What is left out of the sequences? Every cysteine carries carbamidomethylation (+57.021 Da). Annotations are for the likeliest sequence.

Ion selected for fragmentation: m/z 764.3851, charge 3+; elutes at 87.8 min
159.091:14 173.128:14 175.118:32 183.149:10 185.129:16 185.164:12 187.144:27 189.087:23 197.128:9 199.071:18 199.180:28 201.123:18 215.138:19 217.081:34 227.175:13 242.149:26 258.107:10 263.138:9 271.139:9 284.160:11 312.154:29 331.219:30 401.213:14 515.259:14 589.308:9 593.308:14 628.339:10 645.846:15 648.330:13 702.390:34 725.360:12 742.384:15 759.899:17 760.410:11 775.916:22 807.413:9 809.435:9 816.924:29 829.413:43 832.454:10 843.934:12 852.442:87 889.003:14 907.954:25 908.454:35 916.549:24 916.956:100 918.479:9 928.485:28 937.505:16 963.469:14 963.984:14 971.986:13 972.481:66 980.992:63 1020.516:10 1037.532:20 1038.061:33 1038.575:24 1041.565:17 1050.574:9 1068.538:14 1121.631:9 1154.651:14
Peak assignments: y1 at 175.118, y2 at 331.219, y4 at 593.308, y9 2+ at 589.308, y10 2+ at 645.846, y11 2+ at 702.390, y12 2+ at 759.899, y13 2+ at 816.924, y14 2+ at 852.442, y15 2+ at 916.956, y16 2+ at 980.992, y17 2+ at 1037.532, b2 at 217.081, y14-NH3 2+ at 843.934, y15-H2O 2+ at 907.954, y15-NH3 2+ at 908.454, y16-H2O 2+ at 971.986, y16-NH3 2+ at 972.481, b2-H2O at 199.071, b3-H2O at 312.154, a2 at 189.087, int TL-CO at 187.144, int TL-H2O at 197.128, int IL-CO at 199.180, int TL at 215.138, int IL at 227.175, int LQ at 242.149, int QE at 258.107
Call: DTLQEANDILNNLKDFDRR picked at isotope +1 - 90%
Mods: none
Molecular formula: C96H156N30O35
Calculated mass: 2289.1349 Da
Intensity explained: 60%
Protein: Laminin subunit gamma-1 (LAMC1, P11047)
Protein's organism: Homo sapiens
Observed mass: 2290.133 Da (M+1 peak)

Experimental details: Sample from Homo sapiens. Sample details: material: lung tissue; clinical group: lung adenocarcinoma tumor; method: nanoLC-MS/MS, Q Exactive Plus, data-dependent, label-free. The peptides result from digestion with trypsin. Acquired with HCD fragmentation.